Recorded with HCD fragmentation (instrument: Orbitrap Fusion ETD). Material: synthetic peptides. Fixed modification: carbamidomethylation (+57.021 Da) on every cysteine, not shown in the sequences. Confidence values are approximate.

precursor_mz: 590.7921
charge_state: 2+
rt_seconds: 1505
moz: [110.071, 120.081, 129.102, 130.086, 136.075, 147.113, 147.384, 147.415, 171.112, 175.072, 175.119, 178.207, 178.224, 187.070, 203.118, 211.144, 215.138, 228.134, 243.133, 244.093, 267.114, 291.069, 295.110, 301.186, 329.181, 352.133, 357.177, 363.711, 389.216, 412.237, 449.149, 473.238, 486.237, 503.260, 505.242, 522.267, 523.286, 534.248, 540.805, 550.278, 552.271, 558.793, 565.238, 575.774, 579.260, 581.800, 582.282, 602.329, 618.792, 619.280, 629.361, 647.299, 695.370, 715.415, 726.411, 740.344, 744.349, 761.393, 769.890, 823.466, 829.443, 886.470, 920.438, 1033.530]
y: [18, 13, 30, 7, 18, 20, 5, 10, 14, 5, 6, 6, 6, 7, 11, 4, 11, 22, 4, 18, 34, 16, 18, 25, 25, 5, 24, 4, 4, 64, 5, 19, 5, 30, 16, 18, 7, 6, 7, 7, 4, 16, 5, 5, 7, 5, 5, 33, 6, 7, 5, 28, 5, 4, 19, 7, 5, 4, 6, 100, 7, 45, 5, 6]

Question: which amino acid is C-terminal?
K = lysine.

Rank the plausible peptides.
#1 M[Oxidation]FGNIVNQNK (confidence 0.99)

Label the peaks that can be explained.
immonium F (120.081) | y1-H2O (129.102) | y1-NH3 (130.086) | y1 (147.113) | a2 (267.114) | b2 (295.110) | b3 (352.133) | y3 (389.216) | b4-NH3 (449.149) | y4-NH3 (486.237) | y4 (503.260) | precursor-CH4SO++ (558.793) | b5 (579.260) | precursor-H2O++ (581.800) | precursor-NH3++ (582.282) | y5 (602.329) | y6 (715.415) | y7 (829.443) | y8 (886.470) | b8 (920.438) | y9 (1033.530)